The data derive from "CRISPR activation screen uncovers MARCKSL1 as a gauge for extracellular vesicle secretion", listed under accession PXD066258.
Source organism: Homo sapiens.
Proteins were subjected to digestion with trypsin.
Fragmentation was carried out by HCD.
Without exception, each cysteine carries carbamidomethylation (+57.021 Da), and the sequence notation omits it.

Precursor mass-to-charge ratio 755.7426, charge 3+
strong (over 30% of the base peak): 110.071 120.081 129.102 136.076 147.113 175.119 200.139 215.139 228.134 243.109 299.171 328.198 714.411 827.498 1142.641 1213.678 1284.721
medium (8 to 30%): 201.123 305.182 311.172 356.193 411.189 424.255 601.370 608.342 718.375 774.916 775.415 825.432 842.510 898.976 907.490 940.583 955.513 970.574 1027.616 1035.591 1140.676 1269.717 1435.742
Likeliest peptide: AGNILFTLDGDIKLADFGVSAK - 0.99
Formula: C103H165N25O32 | Error: +0.3 ppm | Intensity explained: 47% | Protein match: STE20-like serine/threonine-protein kinase (SLK, Q9H2G2) | Protein positions: 158-179 | Species: Homo sapiens | Neutral mass: 2264.206 Da | Order not shown by the fragments: A1-N3, F6-T7, D9-I12, L14-D16, F17-V19, S20-A21
Interpreted peaks:
y1+	147.113
y3+	305.182
y6+	608.342
y9+	907.490
y10+	1035.591
y14+	1435.742
y14++	718.375
y15++	774.916
y17++	898.976
y18++	955.513
b3+	243.109
b4+	356.193
y1-H2O+	129.102
y2-H2O+	200.139
y2-NH3+	201.123
a4+	328.198
F immonium	120.081
y15++ isotope	775.415